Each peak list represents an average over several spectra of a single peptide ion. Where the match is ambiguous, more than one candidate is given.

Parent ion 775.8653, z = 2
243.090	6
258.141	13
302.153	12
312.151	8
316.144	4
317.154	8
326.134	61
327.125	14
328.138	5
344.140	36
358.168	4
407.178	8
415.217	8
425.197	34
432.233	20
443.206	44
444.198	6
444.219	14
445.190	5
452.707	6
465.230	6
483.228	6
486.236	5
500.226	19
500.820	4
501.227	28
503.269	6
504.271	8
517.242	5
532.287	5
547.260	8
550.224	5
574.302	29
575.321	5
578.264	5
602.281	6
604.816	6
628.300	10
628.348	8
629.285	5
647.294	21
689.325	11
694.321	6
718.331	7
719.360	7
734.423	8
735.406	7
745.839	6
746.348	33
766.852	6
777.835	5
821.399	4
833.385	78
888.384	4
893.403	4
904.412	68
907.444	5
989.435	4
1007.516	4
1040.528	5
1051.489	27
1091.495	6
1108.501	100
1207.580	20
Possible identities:
* (+42.01)-AETVGFASGDAAAWR 99%
Formula: C68H99N19O23; Matched intensity: 73%; Bonds covered: 11 of 14
Ions assigned:
243.090	6 (b2)
258.141	13 (int(TVG))
302.153	12 (?)
312.151	8 (?)
316.144	4 (a3)
317.154	8 (?)
326.134	61 (b3-H2O)
327.125	14 (?)
328.138	5 (?)
344.140	36 (b3)
358.168	4 (?)
407.178	8 (?)
415.217	8 (a4)
425.197	34 (b4-H2O)
432.233	20 (y3)
443.206	44 (b4)
444.198	6 (y9-NH3(2+))
444.219	14 (?)
445.190	5 (?)
452.707	6 (y9(2+))
465.230	6 (?)
483.228	6 (?)
486.236	5 (y4-NH3)
500.226	19 (b5)
500.820	4 (?)
501.227	28 (?)
503.269	6 (y4)
504.271	8 (?)
517.242	5 (y10-H2O(2+))
532.287	5 (?)
547.260	8 (?)
550.224	5 (?)
574.302	29 (y5)
575.321	5 (?)
578.264	5 (?)
602.281	6 (?)
604.816	6 (?)
628.300	10 (?)
628.348	8 (?)
629.285	5 (b6-H2O)
647.294	21 (b6)
689.325	11 (y6)
694.321	6 (?)
718.331	7 (b7)
719.360	7 (?)
734.423	8 (?)
735.406	7 (?)
745.839	6 (?)
746.348	33 (y7)
766.852	6 (precursor-H2O(2+))
777.835	5 (?)
821.399	4 (?)
833.385	78 (y8)
888.384	4 (?)
893.403	4 (?)
904.412	68 (y9)
907.444	5 (?)
989.435	4 (?)
1007.516	4 (?)
1040.528	5 (?)
1051.489	27 (y10)
1091.495	6 (y11-NH3)
1108.501	100 (y11)
1207.580	20 (y12)

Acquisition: Sample organism: Zea mays. Precursor fragmentation: CID.